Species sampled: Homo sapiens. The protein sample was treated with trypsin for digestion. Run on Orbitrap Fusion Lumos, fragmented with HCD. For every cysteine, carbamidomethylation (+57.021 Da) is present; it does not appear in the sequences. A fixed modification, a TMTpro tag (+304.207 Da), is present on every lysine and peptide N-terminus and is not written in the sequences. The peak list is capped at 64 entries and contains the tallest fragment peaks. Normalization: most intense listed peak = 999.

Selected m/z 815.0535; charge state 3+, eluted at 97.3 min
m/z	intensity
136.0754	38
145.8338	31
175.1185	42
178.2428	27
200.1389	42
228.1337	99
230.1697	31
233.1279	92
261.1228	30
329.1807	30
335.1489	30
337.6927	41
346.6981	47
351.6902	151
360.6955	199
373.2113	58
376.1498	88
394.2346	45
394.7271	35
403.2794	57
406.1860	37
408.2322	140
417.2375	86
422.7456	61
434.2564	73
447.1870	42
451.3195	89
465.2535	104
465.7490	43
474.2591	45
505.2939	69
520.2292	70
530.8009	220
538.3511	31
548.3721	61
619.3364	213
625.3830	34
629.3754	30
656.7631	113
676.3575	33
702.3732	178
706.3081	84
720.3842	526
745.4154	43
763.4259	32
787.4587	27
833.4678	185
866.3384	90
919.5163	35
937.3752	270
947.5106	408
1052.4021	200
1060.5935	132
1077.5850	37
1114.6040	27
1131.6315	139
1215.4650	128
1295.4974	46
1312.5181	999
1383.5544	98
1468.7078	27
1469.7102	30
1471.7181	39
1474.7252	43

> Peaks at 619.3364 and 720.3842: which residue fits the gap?
Gap of 101.0478 observed, consistent with residue mass 101.0477 for threonine (T).

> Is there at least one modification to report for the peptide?
None to report.

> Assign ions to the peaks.
175.1185	y1 +R
335.1489	y2 +C
406.1860	y3 +A
520.2292	y4 +N
706.3081	y5 +W
866.3384	y6 +C
937.3752	y7 +A
1052.4021	y8 +D
1215.4650	y9 +Y
1312.5181	y10 +P
656.7631	y10^2+
1383.5544	y11 +A
434.2564	b1 +E
505.2939	b2 +A
619.3364	b3 +N
720.3842	b4 +T
833.4678	b5 +L
947.5106	b6 +N
1060.5935	b7 +L
1131.6315	b8 +A
1295.4974	y10-NH3
702.3732	b4-H2O
1114.6040	b8-NH3
919.5163	a6
200.1389	LN-CO internal
228.1337	LN internal
233.1279	PY-CO internal
261.1228	PY internal
329.1807	NTL internal
376.1498	PYD internal
447.1870	APYD internal
136.0754	immonium Y

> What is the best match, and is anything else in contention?
EANTLNLAPYDACWNACR
Estimated confidence: 0.99

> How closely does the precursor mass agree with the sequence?
Expected m/z 815.0533; deviation +0.2 ppm.

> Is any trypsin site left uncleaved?
The peptide contains none.

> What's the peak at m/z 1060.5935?
m/z 1060.5935 is identified as b7, representing the first 7 residues (EANTLNL), charge 1+.